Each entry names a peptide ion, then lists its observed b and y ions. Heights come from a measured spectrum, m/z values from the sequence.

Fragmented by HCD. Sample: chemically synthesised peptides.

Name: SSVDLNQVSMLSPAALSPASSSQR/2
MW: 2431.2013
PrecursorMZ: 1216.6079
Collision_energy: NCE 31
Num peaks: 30
175.071 3 b_2+
175.119 8 y_1+
274.140 2 b_3+
303.178 2 y_2+
389.167 13 b_4+
390.210 5 y_3+
477.242 7 y_4+
502.251 8 b_5+
564.274 8 y_5+
616.294 7 b_6+
635.311 3 y_6+
732.363 52 y_7+
744.352 14 b_7+
819.396 51 y_8+
843.421 10 b_8+
930.453 4 b_9+
932.480 17 y_9+
1003.517 15 y_10+
1061.493 4 b_10+
1074.554 5 y_11+
1129.576 2 y_22++
1171.607 100 y_12+
1174.577 3 b_11+
1258.639 78 y_13+
1261.609 3 b_12+
1371.723 31 y_14+
1502.763 15 y_15+
1589.795 50 y_16+
1688.864 12 y_17+
1930.965 3 y_19+

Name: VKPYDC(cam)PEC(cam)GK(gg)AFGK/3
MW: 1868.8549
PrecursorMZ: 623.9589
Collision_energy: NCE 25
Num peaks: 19
204.134 3 y_2+
228.171 11 b_2+
351.203 2 y_3+
422.240 2 y_4+
441.219 2 y_7++
554.266 4 y_9++
603.314 2 b_5+
634.282 3 y_10++
691.795 1 y_11++
721.399 5 y_6+
763.344 2 b_6+
773.327 2 y_12++
821.853 100 y_13++
881.430 6 y_7+
885.901 2 y_14++
989.440 2 b_8+
1107.525 5 y_9+
1267.556 2 y_10+
1382.583 1 y_11+

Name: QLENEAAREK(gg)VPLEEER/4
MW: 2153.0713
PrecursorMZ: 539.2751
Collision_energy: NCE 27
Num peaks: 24
175.119 4 y_1+
242.150 3 b_2+
304.162 8 y_2+
386.695 63 y_6++
433.204 14 y_3+
436.230 2 y_7++
514.274 4 y_12+++
557.299 5 y_8++
562.247 51 y_4+
595.303 4 y_14+++
614.278 1 b_5+
638.317 4 y_15+++
642.321 2 b_10++
675.331 20 y_5+
691.855 2 b_11++
699.870 2 y_10++
735.389 7 y_11++
770.908 12 y_12++
772.384 100 y_6+
835.429 5 y_13++
871.452 3 y_7+
892.450 3 y_14++
1013.514 1 y_16++
1041.496 1 b_9+

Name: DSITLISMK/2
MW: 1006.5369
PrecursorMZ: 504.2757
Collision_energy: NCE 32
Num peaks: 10
147.113 10 y_1+
203.066 15 b_2+
278.153 10 y_2+
316.150 2 b_3+
365.185 40 y_3+
417.198 5 b_4+
478.269 26 y_4+
591.353 30 y_5+
692.401 100 y_6+
805.485 22 y_7+

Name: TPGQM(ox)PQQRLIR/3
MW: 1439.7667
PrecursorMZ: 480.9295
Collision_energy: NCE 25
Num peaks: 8
175.119 3 y_1+
199.108 13 b_2+
384.188 3 b_4+
455.783 26 y_7++
529.300 21 y_8++
593.330 16 y_9++
621.840 100 y_10++
670.367 32 y_11++

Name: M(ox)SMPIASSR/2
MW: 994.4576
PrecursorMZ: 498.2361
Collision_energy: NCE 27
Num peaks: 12
175.119 2 y_1+
235.075 31 b_2+
262.151 2 y_2+
315.682 12 y_6++
349.183 4 y_3+
366.115 29 b_3+
381.202 5 y_7++
420.220 8 y_4+
533.304 4 y_5+
630.357 100 y_6+
761.397 12 y_7+
848.429 6 y_8+